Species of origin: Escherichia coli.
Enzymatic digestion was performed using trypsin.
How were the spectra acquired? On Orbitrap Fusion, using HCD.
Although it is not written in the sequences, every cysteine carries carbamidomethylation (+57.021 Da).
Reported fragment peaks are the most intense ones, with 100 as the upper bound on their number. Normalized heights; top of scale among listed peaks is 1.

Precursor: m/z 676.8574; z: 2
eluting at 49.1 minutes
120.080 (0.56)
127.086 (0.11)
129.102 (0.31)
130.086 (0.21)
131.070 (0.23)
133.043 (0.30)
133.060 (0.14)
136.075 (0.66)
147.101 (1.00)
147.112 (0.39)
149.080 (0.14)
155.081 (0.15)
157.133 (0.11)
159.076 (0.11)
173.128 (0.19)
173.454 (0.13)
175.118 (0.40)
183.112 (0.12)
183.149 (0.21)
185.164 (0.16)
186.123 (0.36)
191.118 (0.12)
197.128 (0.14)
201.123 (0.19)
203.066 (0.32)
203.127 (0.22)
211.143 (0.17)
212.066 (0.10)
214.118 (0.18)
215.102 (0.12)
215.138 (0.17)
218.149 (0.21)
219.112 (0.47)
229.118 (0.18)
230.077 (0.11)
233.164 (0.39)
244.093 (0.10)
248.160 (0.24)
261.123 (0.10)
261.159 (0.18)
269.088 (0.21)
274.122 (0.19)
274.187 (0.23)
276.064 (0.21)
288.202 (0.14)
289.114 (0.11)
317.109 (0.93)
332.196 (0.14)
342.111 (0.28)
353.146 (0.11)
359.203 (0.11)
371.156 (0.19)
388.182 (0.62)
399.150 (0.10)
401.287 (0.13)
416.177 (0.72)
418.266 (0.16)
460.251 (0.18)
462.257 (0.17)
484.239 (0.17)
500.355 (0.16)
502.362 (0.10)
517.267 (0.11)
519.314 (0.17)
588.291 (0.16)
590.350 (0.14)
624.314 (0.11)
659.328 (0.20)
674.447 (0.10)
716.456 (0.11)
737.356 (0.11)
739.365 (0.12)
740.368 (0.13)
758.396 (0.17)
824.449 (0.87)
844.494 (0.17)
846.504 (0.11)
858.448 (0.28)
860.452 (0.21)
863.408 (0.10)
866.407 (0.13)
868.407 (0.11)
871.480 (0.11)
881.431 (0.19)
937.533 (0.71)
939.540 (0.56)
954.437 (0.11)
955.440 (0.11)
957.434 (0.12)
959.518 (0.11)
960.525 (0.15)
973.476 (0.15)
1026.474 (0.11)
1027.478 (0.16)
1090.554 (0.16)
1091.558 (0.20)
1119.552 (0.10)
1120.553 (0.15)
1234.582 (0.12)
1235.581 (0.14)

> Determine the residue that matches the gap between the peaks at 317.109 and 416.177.
The interval measures 99.068 and matches valine (V), residue mass 99.068.

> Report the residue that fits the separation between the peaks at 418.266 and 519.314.
Delta = 101.048; match: threonine (T) (residue mass 101.048).

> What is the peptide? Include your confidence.
SDNVIFSATGITK [0.99]

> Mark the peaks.
- 120.080: Imm-F
- 129.102: y1-H2O
- 130.086: y1-NH3
- 147.112: y1
- 203.066: b2
- 248.160: y2
- 289.114: a3
- 317.109: b3
- 388.182: a4
- 399.150: b4-NH3
- 416.177: b4
- 418.266: y4
- 519.314: y5
- 590.350: y6
- 824.449: y8
- 937.533: y9

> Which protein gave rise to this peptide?
Fructose-1,6-bisphosphatase 1 class 2 (glpX, P0A9C9), residues 275 to 287.